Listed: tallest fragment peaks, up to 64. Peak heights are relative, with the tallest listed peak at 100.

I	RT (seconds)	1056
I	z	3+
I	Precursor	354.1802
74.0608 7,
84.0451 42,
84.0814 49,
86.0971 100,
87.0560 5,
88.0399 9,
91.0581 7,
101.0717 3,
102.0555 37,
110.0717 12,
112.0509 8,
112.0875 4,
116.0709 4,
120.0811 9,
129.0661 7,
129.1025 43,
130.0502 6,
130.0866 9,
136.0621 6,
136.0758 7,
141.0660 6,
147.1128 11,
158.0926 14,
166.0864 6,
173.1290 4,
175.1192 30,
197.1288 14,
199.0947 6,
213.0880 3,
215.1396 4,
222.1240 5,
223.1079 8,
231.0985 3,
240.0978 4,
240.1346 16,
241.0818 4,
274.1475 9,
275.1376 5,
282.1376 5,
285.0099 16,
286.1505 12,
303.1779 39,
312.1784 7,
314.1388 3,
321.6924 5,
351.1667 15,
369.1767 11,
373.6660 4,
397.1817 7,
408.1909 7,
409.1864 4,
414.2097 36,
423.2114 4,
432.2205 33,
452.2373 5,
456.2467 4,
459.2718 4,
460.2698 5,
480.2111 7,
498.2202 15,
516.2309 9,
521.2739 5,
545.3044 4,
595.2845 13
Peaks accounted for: 175.1192 [y1]; 303.1779 [y2]; 432.2205 [y3]; 545.3044 [y4]; 516.2309 [b4]; 158.0926 [y1-NH3]; 286.1505 [y2-NH3]; 414.2097 [y3-H2O]; 240.1346 [b2-H2O]; 369.1767 [b3-H2O]; 498.2202 [b4-H2O]; 102.0555 [a1]; 84.0451 [imm. E-H2O]; 84.0814 [imm. K-NH3]; 86.0971 [imm. L/I]; 101.0717 [imm. Q]; 112.0875 [imm. R-NH3]
Assignment: EKEELEQR (99%)
PTMs: none
Formula: C43H73N13O18
Calculated mass: 1059.5197 Da
Precursor mass error: -0.8 ppm
Bonds covered: 4 of 7
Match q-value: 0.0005
From protein: Eukaryotic translation initiation factor 3 subunit A (Eif3a, P23116)
Location: 590-597
Organism: Mus musculus
Order taken from the database: E1-E4

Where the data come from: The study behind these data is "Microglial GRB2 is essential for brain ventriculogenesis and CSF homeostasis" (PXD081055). Derived from Mus musculus. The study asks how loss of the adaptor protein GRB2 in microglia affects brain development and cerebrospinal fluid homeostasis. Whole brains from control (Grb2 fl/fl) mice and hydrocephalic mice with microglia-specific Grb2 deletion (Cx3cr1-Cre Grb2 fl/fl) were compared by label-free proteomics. Experimental condition: material: whole brain; genotype: wild type (Grb2 fl/fl control). Digested with trypsin. MS instrument: Q Exactive Plus | fragmentation: HCD.